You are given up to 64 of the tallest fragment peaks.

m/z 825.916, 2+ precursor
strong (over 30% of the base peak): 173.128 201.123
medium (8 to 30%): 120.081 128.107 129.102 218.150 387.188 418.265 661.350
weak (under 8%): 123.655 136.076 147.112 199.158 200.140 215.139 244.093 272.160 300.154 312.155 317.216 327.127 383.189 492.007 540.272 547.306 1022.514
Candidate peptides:
1. TVADLEDFVNETVAK | 0.99
Mods: none
Calculated monoisotopic mass: 1649.8148 Da
Matched intensity: 82%
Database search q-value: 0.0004
Measured neutral mass: 1649.817 Da
Residues the ladder does not order: T1-V2, L5-E6, D7-V9
Matched peaks:
- 120.081: imm(F)
- 129.102: y1-H2O
- 147.112: y1
- 173.128: a2
- 200.140: y2-H2O
- 201.123: b2
- 218.150: y2
- 244.093: internal-NE
- 272.160: b3
- 300.154: internal-ADL
- 317.216: y3
- 387.188: b4
- 418.265: y4
- 547.306: y5
- 661.350: y6
- 1022.514: y9

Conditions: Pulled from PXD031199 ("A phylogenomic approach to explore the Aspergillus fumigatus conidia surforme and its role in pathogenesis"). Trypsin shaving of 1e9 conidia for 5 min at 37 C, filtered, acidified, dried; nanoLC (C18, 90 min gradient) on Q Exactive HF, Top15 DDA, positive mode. Proteolysis: trypsin. The mass spectrometer was Q Exactive HF.